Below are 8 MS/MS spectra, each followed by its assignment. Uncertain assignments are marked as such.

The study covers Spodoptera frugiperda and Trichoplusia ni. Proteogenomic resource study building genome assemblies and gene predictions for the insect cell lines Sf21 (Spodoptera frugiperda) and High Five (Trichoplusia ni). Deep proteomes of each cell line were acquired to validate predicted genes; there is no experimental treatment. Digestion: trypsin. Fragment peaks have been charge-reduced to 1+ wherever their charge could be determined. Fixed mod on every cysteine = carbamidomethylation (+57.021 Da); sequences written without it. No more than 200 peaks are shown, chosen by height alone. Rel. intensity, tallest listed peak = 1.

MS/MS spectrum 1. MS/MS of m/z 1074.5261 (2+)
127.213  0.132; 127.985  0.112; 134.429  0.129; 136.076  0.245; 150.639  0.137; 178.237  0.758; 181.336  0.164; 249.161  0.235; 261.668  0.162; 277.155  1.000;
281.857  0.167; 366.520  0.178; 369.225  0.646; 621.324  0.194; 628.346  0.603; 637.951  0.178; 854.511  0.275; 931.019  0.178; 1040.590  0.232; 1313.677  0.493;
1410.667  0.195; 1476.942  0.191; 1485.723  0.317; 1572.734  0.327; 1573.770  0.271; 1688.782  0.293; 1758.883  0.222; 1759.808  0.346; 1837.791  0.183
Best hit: YLLADSGDGSEADLLGTTPPR (confidence 90%)
Matched peaks: immonium Y at 136.076 | a2 at 249.161 | b2 at 277.155 | y3 at 369.225 | y6 at 628.346 | y8 at 854.511 | y10 at 1040.590 | y13 at 1313.677 | y15 at 1485.723 | y16 at 1572.734

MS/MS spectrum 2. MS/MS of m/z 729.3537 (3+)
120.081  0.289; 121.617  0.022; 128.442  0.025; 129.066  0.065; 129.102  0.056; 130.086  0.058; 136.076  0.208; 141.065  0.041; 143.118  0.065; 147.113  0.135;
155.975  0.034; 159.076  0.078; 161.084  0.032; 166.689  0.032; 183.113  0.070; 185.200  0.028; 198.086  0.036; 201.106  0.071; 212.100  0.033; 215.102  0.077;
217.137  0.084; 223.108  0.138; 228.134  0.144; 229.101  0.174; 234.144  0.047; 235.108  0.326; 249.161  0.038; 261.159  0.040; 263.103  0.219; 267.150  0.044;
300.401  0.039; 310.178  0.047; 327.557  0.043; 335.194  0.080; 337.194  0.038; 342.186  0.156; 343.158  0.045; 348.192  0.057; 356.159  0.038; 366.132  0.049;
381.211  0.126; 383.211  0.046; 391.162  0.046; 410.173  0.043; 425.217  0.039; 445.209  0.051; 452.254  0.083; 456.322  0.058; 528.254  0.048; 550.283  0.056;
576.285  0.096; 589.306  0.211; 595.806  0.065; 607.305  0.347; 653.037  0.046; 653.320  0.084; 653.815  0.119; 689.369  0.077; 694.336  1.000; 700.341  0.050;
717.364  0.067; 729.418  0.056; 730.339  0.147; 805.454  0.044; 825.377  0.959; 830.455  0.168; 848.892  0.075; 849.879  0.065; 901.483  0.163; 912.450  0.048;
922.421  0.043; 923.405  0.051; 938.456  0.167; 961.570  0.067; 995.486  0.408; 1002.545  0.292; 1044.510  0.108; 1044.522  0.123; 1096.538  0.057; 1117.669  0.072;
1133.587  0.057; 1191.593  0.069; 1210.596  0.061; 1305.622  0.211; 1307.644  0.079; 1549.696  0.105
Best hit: GEPMIYALTNTGLMSGSQTSK (confidence 99%)
Matched peaks: y1-H2O at 129.102 | y1-NH3 at 130.086 | immonium Y at 136.076 | y1 at 147.113 | a2 at 159.076 | y2 at 234.144 | y3 at 335.194 | int(PMI) at 342.186 | int(IYA) at 348.192 | b5 at 528.254 | y5 at 550.283 | int(PMIYA) at 576.285 | y6-H2O at 589.306 | y6 at 607.305 | int(PMIYAL) at 689.369 | y7 at 694.336 | y8 at 825.377 | y9 at 938.456 | y10 at 995.486 | y11 at 1096.538 | b11 at 1191.593 | y12 at 1210.596

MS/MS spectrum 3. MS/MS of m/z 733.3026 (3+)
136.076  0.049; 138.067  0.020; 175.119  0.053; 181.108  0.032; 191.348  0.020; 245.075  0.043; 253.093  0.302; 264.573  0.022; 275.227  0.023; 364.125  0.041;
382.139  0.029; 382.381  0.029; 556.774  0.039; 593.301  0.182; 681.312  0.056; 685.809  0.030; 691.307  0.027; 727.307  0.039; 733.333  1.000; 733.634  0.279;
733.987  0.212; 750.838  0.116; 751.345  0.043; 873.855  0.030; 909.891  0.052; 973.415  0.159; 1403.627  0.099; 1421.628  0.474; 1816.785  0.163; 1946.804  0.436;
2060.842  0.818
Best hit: HDEAMDEEEYQLDMMRR (confidence 90%)
Matched peaks: immonium Y at 136.076 | y1 at 175.119 | int(DE) at 245.075 | b2 at 253.093 | b3-H2O at 364.125 | b3 at 382.139 | y8++ at 556.774 | y4 at 593.301 | y10++ at 685.809 | y5-NH3 at 691.307 | precursor-H2O+++ at 727.307 | y15++ at 973.415 | y14 at 1816.785 | y16 at 2060.842

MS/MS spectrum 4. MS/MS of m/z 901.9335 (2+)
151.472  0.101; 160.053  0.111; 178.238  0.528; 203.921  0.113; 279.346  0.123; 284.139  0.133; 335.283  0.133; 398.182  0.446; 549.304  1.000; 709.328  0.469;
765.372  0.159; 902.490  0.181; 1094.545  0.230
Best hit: (pyro)-QTPWNVDTISEPGFTK (confidence 60%)
Matched peaks: int(PW) at 284.139 | int(PWN) at 398.182 | y5 at 549.304 | b6 at 709.328 | y7 at 765.372 | y10 at 1094.545

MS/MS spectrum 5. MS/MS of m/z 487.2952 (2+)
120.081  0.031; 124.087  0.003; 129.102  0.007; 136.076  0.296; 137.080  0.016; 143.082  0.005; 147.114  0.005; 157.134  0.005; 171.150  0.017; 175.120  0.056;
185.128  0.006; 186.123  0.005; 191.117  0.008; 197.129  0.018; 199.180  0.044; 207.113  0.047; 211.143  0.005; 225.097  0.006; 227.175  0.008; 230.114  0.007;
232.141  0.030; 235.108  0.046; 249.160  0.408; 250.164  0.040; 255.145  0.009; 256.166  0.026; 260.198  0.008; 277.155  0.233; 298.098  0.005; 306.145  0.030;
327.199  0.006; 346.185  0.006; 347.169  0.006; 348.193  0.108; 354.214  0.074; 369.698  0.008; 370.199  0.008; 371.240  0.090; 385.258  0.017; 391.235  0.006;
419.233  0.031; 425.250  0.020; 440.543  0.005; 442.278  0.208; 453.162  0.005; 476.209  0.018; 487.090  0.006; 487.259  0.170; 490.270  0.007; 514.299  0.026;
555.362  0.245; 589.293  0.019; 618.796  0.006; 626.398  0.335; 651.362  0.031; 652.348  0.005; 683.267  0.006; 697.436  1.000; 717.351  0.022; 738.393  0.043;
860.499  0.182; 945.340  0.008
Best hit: LYAALAPVR (confidence 99%)
Matched peaks: immonium Y at 136.076 | immonium Y M+1 at 137.080 | int(AA) at 143.082 | int(AL-CO) at 157.134 | y1 at 175.120 | int(AL) at 185.128 | int(PV) at 197.129 | int(YA-CO) at 207.113 | int(YA) at 235.108 | a2 at 249.160 | a2 M+1 at 250.164 | int(AAL) at 256.166 | b2 at 277.155 | int(YAA) at 306.145 | b3 at 348.193 | y3-NH3 at 354.214 | y3 at 371.240 | a4 at 391.235 | b4 at 419.233 | y4-NH3 at 425.250 | y4 at 442.278 | b5-H2O at 514.299 | y5 at 555.362 | y6 at 626.398 | y7 at 697.436 | y8 at 860.499

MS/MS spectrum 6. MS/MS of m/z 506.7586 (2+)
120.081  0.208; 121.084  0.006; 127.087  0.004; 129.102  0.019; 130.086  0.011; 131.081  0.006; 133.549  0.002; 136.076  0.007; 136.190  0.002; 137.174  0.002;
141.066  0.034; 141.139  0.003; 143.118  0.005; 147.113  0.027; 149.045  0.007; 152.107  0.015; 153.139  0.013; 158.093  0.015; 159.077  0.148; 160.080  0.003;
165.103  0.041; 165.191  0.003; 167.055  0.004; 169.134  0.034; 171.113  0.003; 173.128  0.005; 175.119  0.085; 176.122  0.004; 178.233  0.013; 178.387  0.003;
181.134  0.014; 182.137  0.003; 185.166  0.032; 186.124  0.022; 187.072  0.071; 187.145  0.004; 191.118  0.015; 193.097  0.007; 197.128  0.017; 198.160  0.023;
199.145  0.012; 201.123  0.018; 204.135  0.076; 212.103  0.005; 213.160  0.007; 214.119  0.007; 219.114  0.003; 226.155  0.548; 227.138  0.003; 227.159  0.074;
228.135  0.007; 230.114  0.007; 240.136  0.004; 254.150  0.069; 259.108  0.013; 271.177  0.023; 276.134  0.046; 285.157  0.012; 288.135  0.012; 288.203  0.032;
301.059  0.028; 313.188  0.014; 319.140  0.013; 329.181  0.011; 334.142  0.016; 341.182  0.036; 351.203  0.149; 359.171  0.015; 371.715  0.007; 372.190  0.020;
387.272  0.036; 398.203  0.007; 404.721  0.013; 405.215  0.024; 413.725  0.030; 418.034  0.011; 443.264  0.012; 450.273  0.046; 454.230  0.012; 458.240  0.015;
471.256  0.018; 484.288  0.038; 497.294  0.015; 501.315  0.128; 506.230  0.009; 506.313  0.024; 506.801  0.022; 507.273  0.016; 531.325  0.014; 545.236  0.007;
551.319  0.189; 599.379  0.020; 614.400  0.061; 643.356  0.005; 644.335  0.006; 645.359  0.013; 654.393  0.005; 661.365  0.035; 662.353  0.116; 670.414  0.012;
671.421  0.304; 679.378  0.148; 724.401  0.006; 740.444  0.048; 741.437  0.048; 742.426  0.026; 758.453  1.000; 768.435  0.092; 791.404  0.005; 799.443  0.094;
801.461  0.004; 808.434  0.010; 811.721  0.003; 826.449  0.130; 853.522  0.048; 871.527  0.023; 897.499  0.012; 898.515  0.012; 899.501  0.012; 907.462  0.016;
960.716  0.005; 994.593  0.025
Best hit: DAFQTVFGK (confidence 99%)
Matched peaks: immonium F at 120.081 | immonium F M+1 at 121.084 | y1-H2O at 129.102 | y1-NH3 at 130.086 | y1 at 147.113 | a2 at 159.077 | a2 M+1 at 160.080 | y2-H2O at 186.124 | b2 at 187.072 | y2 at 204.135 | int(QTV) at 329.181 | b3 at 334.142 | y3 at 351.203 | y7-H2O++ at 404.721 | y7-NH3++ at 405.215 | y7++ at 413.725 | y4 at 450.273 | b5-H2O at 545.236 | y5 at 551.319 | y6-H2O at 661.365 | y6-NH3 at 662.353 | y6 at 679.378 | y7-H2O at 808.434 | y7 at 826.449

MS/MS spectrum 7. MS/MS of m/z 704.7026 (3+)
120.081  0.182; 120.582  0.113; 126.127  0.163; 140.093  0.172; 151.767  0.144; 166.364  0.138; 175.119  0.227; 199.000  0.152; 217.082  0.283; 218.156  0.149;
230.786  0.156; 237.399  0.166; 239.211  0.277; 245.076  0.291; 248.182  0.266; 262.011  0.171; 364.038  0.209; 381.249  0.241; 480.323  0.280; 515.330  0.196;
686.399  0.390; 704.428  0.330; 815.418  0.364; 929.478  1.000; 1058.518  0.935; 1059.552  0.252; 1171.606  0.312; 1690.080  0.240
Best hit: DETGVVINIIENEGNNIIR (confidence 90%)
Matched peaks: y1 at 175.119 | a2 at 217.082 | b2 at 245.076 | y4 at 515.330 | y6 at 686.399 | y8 at 929.478 | y9 at 1058.518 | y10 at 1171.606

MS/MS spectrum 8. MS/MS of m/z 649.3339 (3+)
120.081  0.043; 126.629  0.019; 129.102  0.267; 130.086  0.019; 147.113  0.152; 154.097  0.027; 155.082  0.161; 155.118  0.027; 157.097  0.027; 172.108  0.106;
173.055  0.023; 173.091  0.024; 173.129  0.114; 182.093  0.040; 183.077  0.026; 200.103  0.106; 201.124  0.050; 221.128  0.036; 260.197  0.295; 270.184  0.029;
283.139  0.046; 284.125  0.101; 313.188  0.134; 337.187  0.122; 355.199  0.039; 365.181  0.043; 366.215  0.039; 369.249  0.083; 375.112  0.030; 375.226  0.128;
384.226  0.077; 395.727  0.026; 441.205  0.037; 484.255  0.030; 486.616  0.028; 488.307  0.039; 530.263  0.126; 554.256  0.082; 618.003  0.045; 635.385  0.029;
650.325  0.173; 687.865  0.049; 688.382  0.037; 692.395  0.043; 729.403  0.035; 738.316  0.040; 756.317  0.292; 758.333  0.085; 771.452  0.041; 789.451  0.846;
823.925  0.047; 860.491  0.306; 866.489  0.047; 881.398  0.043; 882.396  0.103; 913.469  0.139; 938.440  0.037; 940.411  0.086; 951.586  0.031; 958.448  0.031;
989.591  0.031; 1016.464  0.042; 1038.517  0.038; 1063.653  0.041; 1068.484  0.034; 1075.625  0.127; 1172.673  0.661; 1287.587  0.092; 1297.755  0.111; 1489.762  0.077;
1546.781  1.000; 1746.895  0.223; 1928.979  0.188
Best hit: QATVGDSDPSKAPGFLDLK (confidence 99%)
Matched peaks: immonium F at 120.081 | y1-H2O at 129.102 | y1-NH3 at 130.086 | y1 at 147.113 | int(PG) at 155.082 | int(VG) at 157.097 | a2 at 172.108 | int(GD) at 173.055 | int(AT) at 173.091 | int(TV-CO) at 173.129 | b2-H2O at 182.093 | b2-NH3 at 183.077 | b2 at 200.103 | int(TV) at 201.124 | y2 at 260.197 | b3-H2O at 283.139 | b3-NH3 at 284.125 | int(PSK) at 313.188 | y3 at 375.226 | int(PSKA) at 384.226 | y4 at 488.307 | int(PGFLD) at 530.263 | b6-H2O at 554.256 | y5 at 635.385 | y13++ at 687.865 | y6 at 692.395 | b8-H2O at 756.317 | y7-H2O at 771.452 | y7 at 789.451 | y8 at 860.491 | b10-H2O at 940.411 | b11-H2O at 1068.484 | y10 at 1075.625 | y11 at 1172.673 | y14 at 1489.762 | y15 at 1546.781 | y17 at 1746.895